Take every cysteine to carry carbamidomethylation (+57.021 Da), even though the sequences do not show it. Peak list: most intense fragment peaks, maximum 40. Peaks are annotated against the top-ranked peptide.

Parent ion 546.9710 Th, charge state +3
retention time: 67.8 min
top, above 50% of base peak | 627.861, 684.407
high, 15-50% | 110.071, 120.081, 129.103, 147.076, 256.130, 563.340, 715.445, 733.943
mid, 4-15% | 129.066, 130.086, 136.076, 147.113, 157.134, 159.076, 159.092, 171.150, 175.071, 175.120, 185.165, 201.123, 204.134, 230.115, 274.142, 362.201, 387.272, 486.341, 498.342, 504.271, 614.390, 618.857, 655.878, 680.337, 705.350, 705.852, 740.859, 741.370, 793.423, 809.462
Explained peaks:
m/z 110.071: immonium H
m/z 175.120: y1
m/z 201.123: b2
m/z 387.272: y3
m/z 486.341: y4
m/z 614.390: y5
m/z 680.337: b7
m/z 715.445: y6
m/z 793.423: b8
Possible identities: {"SIHGVGELMTQVVLR": "confident, 99%"}
Modifications: none
Calculated mass: 1637.8923 Da
Precursor mass error: -0.7 ppm
Explained intensity: 17%
Order not fixed by the main ion series: S1-I2, H3-E7, V13-L14

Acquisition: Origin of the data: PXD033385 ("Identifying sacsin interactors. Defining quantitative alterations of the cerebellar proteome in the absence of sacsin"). Species in the dataset: Homo sapiens and Mus musculus. Peptides were produced with trypsin as the protease. The fragmentation method was HCD.